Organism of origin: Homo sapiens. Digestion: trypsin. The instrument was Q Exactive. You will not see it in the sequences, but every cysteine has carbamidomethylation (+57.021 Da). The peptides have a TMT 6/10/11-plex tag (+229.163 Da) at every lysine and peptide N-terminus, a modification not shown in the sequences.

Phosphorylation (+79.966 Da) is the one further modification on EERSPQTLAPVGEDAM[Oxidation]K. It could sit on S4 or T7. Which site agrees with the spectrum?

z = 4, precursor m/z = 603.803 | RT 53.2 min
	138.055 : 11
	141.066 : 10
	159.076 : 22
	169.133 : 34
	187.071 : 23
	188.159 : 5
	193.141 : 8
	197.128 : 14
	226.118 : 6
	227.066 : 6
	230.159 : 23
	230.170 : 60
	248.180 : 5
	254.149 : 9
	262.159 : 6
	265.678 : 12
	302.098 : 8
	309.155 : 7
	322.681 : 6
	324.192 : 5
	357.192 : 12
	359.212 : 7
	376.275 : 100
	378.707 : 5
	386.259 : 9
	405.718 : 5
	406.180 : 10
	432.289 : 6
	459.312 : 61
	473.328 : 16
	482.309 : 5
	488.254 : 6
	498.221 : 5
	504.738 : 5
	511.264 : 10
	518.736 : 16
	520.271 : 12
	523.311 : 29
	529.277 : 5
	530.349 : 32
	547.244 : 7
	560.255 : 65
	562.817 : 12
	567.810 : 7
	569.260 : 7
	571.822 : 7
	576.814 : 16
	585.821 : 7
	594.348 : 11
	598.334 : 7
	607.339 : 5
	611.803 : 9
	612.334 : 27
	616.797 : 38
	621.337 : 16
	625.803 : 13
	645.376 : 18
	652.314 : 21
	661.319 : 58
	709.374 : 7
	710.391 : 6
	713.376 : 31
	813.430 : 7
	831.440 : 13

Ion(s) b4 2+ at 406.180 and b6 2+ at 518.736: match for S4, no match for T7. The site turns out to be S4: EERS[Phospho]PQTLAPVGEDAM[Oxidation]K.

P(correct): 99%
Assigned peaks: int. GE-CO (159.076), int. PV-CO (169.133), int. GE (187.071), int. PV (197.128), int. PQ (226.118), y2-CH4SO 2+ (230.159), intact tag (230.170), int. PVG (254.149), y2 2+ (262.159), int. GED (302.098), b3 2+ (322.681), b4-H3PO4 2+ (357.192), b1 (359.212), y1 (376.275), b5-H3PO4 2+ (405.718), b4 2+ (406.180), y2-CH4SO (459.312), b2 (488.254), int. PVGED (498.221), b6 2+ (518.736), b7-H3PO4 2+ (520.271), y2 (523.311), y3-CH4SO (530.349), b7-H2O 2+ (560.255), b7 2+ (569.260), b8-H3PO4 2+ (576.814), y3 (594.348), b9-H3PO4 2+ (612.334), b8-H2O 2+ (616.797), b8 2+ (625.803), y4-CH4SO (645.376), b9-H2O 2+ (652.314), b9 2+ (661.319), y4 (709.374), b11-H3PO4 2+ (710.391), b4-H3PO4 (713.376), y6-CH4SO (831.440)